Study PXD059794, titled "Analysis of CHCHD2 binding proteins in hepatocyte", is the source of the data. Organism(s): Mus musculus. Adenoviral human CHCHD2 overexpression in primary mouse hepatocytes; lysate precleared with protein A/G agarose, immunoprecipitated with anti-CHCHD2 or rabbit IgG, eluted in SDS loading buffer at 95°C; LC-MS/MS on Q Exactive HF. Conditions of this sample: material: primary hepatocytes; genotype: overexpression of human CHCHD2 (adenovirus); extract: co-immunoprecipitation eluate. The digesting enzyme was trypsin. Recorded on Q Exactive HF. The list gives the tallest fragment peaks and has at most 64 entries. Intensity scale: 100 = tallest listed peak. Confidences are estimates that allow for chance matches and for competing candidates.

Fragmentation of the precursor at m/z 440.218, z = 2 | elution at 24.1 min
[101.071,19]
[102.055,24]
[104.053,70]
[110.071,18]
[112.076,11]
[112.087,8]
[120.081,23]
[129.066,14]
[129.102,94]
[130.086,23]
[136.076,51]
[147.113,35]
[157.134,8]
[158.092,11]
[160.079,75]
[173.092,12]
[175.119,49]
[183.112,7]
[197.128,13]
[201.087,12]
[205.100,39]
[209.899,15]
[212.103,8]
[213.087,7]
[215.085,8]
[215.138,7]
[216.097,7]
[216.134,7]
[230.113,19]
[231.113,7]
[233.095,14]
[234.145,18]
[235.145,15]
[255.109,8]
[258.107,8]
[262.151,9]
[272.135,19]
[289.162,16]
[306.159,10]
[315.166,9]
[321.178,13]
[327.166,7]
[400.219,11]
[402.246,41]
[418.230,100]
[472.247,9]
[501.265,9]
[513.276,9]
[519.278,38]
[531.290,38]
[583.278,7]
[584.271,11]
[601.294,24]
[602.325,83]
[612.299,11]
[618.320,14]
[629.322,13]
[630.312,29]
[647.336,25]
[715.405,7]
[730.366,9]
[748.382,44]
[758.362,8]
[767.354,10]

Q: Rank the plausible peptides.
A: MTQTPSSK (almost certain)

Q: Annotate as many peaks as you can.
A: immonium Q 101.071, immonium M 104.053, y1-H2O 129.102, y1-NH3 130.086, y1 147.113, a2 205.100, b2-H2O 215.085, y2-H2O 216.134, b2 233.095, y2 234.145, y6-H2O²⁺ 315.166, y3 321.178, QTP internal 327.166, y4-H2O 400.219, y4 418.230, y5-H2O 501.265, y5 519.278, y6-H2O 629.322, y6-NH3 630.312, y6 647.336, y7-H2O 730.366, y7 748.382

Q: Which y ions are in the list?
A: y1, y2, y3, y4, y5, y6 and y7.